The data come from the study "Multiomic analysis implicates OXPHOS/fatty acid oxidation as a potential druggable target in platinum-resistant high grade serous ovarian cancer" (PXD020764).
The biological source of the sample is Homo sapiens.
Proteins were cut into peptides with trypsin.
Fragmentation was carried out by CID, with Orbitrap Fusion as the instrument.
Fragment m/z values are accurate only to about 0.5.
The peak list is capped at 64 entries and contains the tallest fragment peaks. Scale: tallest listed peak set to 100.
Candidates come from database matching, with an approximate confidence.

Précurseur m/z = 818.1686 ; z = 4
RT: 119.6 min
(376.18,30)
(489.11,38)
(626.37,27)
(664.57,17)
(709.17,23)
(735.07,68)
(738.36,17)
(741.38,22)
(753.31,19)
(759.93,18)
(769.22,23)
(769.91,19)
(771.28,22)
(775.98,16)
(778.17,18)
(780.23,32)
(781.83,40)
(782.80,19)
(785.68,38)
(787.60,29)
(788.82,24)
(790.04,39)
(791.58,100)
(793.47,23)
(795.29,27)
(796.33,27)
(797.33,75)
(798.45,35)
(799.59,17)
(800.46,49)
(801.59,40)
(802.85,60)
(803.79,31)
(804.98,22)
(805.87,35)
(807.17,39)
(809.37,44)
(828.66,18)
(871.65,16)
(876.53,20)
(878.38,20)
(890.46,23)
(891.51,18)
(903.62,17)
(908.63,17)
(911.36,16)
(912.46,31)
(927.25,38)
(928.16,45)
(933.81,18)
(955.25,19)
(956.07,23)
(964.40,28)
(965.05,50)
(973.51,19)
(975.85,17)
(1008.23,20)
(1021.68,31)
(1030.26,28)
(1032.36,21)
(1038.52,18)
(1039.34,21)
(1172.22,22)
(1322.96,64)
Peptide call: [TMT6plex]-AFFAGSQRFGAVWTGDNTAEWDHLK[TMT6plex]
Confidence: strong, 90%
Mods: a TMT 6/10/11-plex tag on the N-terminus and a TMT 6/10/11-plex tag on K25
Mass error: -0.2 ppm
Explained intensity: 23%
Cleavages seen: 10 of 24
Neutral mass: 3268.645 Da
Peak labels:
376.18	y1
489.11	y2
626.37	y3
735.07	b12++
741.38	y4
778.17	y18+++
878.38	b14++
927.25	y5
955.25	b16-H2O++
964.40	b16++
1021.68	b17++
1039.34	y6-NH3
1172.22	b20++
1322.96	b22++